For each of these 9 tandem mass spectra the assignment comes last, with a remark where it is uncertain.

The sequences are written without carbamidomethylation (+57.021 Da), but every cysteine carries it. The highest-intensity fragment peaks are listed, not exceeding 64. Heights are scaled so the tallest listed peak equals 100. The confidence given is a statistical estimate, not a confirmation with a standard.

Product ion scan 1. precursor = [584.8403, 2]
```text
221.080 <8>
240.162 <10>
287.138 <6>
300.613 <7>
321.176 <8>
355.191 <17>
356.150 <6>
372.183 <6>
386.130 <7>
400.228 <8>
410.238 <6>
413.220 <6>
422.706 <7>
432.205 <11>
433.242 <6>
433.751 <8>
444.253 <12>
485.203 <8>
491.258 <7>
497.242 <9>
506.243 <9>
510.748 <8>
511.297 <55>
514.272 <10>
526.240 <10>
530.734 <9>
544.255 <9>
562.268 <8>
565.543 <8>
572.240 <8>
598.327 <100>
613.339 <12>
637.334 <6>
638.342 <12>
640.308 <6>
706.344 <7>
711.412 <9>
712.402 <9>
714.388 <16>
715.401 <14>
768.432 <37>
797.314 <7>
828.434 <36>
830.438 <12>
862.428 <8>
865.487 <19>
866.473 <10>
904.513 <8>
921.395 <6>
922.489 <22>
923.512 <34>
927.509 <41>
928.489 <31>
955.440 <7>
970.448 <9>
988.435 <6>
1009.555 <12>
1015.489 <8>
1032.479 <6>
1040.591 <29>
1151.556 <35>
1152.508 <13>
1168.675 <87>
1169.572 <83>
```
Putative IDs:
1) KLVNTVNPGAR	0.99
Elemental formula: C50H89N17O15; Explained intensity: 24%; Bond coverage: 8 of 10; Protein match: Regulator of nonsense transcripts 1 (Upf1, Q9EPU0); Position in protein: 924-934; Residues the ladder does not order: G9-R11
Annotation: 1168.675 [parent], 927.509 [y9], 828.434 [y8], 1040.591 [y10], 714.388 [y7], 613.339 [y6], 514.272 [y5], 497.242 [y5-NH3], 400.228 [y4], 433.751 [b8^2]

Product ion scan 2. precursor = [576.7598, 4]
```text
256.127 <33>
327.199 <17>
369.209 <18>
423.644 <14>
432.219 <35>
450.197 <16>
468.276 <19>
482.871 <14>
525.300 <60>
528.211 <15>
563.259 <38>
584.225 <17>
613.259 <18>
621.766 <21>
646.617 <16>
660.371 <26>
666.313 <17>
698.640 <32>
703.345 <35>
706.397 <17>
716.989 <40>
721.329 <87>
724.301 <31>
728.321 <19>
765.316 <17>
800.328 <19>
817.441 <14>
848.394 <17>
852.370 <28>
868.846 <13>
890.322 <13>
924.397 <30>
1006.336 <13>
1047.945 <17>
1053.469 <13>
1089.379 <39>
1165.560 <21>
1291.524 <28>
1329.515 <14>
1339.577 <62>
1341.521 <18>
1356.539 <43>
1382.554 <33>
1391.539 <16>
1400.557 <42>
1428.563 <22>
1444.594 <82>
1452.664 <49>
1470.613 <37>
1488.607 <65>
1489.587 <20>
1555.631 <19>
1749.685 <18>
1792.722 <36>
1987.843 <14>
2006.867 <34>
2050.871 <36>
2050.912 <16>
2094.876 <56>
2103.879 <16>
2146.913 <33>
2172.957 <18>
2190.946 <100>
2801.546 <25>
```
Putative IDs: unassigned

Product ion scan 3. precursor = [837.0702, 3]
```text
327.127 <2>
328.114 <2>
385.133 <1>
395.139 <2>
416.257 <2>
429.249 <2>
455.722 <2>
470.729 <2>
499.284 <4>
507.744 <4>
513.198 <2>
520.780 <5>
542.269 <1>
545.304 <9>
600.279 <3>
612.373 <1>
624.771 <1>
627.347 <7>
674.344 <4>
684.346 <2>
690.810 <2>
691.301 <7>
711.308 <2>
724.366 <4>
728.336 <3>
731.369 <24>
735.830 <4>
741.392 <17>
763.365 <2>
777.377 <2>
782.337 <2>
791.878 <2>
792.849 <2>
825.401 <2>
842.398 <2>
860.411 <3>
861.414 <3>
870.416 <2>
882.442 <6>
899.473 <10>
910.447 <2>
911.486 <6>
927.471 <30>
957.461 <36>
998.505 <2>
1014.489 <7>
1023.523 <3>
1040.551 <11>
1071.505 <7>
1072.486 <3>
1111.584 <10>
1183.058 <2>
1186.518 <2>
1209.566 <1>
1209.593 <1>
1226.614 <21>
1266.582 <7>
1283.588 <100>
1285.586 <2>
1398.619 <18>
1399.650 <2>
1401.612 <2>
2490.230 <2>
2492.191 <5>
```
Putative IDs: none found

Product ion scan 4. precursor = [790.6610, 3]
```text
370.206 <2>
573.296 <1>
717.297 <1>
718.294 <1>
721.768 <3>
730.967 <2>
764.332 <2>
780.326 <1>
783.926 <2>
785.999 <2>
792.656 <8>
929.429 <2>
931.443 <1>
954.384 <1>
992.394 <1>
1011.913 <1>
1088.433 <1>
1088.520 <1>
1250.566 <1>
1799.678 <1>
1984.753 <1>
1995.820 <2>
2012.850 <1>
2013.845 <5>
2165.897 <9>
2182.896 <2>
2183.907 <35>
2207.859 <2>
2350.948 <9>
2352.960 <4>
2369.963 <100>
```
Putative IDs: no confident match

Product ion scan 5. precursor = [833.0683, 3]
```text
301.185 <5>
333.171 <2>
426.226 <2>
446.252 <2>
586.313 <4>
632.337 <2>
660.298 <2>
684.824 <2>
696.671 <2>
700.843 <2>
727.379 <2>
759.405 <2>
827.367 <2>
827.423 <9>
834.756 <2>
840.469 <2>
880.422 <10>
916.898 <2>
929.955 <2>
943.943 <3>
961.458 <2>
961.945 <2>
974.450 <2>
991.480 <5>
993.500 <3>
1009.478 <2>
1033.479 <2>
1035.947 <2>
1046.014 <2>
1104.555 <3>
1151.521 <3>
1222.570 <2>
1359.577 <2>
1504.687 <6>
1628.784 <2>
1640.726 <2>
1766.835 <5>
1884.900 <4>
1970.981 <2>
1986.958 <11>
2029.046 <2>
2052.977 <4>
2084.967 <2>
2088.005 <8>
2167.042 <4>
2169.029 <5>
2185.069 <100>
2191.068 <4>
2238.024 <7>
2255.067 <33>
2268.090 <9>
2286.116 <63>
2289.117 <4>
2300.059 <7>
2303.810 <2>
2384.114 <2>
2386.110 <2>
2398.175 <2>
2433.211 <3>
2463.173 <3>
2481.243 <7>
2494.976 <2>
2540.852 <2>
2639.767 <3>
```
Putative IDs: no confident match

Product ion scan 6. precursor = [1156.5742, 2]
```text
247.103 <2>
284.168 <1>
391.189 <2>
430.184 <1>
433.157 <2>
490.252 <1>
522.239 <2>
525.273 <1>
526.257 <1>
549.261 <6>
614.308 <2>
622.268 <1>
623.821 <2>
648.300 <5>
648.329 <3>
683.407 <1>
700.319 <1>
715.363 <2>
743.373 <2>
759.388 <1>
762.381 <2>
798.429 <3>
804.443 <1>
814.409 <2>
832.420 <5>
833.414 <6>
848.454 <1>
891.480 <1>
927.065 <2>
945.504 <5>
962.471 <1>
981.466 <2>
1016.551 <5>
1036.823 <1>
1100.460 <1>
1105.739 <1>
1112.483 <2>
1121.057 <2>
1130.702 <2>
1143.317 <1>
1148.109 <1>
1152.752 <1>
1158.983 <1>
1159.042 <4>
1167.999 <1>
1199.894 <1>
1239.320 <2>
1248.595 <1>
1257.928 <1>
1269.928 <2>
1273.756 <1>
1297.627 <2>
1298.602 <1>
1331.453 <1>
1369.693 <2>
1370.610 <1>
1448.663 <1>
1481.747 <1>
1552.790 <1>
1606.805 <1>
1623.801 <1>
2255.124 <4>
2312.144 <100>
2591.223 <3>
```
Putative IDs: unidentified

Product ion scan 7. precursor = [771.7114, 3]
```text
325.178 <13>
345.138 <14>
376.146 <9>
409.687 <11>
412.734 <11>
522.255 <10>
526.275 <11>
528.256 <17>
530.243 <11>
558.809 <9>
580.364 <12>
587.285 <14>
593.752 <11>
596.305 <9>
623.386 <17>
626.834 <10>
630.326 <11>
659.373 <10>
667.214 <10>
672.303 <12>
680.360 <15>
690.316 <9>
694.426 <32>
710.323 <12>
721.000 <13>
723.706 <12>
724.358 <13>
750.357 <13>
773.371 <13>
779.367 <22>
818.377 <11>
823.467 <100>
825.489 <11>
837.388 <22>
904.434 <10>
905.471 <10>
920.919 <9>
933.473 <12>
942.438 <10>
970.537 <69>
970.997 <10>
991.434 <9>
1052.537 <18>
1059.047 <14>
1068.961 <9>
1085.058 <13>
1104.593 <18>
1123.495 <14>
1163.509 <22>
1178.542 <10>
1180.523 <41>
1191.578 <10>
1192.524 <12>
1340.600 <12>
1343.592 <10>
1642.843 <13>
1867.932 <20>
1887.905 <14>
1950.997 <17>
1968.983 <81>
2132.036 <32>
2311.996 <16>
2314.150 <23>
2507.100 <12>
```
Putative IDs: unidentified

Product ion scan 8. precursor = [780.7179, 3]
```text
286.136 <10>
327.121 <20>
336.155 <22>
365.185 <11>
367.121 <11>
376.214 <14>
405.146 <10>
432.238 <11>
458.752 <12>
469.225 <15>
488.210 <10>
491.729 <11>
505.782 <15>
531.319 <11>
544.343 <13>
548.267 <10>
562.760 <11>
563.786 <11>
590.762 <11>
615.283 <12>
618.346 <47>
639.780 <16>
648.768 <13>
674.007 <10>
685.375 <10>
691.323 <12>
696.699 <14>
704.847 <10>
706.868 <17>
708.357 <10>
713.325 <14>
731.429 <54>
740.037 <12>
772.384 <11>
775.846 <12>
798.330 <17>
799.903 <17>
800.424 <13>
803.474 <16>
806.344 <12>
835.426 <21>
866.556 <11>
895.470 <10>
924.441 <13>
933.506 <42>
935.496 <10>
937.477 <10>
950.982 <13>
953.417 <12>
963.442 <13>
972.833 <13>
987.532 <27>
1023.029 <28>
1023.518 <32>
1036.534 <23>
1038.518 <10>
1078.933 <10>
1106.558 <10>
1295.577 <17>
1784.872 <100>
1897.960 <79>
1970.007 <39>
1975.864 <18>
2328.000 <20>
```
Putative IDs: not identified

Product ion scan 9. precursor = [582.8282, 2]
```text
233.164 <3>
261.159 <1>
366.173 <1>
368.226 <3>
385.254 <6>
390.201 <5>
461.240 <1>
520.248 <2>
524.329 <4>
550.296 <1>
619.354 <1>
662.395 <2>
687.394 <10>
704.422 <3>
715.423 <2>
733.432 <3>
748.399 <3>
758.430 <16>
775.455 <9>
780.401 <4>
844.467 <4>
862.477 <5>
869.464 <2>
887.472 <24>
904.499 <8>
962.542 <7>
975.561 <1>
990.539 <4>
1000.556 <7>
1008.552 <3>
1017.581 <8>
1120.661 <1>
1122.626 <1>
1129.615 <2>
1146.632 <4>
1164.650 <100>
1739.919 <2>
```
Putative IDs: unassigned

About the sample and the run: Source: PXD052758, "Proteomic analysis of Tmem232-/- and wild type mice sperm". Species sampled: Mus musculus. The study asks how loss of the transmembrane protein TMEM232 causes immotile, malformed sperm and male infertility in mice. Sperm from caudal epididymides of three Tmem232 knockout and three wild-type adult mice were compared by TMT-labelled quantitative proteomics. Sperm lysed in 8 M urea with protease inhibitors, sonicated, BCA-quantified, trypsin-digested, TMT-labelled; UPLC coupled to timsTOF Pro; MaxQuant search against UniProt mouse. Protease for the digest: trypsin. Instrument used: timsTOF Pro. Fragments with a clear isotope pattern were recalculated as singly charged ions.